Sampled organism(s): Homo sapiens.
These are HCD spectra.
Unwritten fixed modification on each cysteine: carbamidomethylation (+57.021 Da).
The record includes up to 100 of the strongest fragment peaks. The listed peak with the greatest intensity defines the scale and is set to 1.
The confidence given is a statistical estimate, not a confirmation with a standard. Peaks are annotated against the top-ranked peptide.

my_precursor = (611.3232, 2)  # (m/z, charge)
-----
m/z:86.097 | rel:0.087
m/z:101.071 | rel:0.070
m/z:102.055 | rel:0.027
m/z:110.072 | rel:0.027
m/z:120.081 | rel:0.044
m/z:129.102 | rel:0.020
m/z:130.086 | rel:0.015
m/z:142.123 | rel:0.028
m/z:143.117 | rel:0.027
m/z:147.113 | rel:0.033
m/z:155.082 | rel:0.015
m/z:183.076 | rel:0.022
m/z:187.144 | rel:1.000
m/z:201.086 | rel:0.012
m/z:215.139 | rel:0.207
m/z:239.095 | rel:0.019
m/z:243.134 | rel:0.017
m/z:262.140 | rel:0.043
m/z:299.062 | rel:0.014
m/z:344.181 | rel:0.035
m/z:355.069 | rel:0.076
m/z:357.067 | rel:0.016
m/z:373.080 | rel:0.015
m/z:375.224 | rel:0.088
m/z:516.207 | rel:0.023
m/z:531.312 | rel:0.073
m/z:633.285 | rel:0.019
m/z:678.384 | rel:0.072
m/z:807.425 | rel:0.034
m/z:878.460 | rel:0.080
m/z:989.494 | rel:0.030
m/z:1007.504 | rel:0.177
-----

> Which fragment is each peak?
86.097 -> L/I immonium | 102.055 -> E immonium | 120.081 -> F immonium | 129.102 -> y1-H2O | 130.086 -> y1-NH3 | 147.113 -> y1 | 183.076 -> int EA-H2O | 187.144 -> a2 | 201.086 -> int EA | 215.139 -> b2 | 243.134 -> int IE | 262.140 -> y2 | 344.181 -> b3 | 375.224 -> y3 | 531.312 -> y5 | 678.384 -> y6 | 807.425 -> y7 | 878.460 -> y8 | 989.494 -> y9-H2O | 1007.504 -> y9

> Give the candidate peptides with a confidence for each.
TIEAEFGVLDK
Estimated probability: 0.99

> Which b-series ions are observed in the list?
b2 and b3.

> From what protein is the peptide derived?
E3 ubiquitin-protein ligase Topors (TOPORS, Q9NS56), residues 954 to 964.